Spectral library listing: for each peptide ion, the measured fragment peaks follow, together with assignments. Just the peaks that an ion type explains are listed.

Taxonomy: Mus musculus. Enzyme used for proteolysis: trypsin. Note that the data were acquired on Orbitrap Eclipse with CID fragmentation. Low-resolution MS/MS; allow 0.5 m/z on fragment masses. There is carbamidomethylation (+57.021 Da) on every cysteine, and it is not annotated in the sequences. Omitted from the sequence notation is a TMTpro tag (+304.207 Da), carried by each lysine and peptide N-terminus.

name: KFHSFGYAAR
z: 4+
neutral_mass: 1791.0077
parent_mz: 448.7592
m_z: [317.29,342.74,386.45,438.39,442.86,480.33,511.50,537.45,540.26,554.94,684.37,685.42,771.46]
y: [0.146,0.075,0.115,0.343,0.339,0.131,0.903,1.000,0.882,0.175,0.247,0.087,0.153]
ann: ["y3","y6^2+","y7^2+","b6^3+","b2^2+","y4","b3^2+","y5","b9^3+","b4^2+","y6","y6 M+1","y7"]
Match confidence: secure, 99%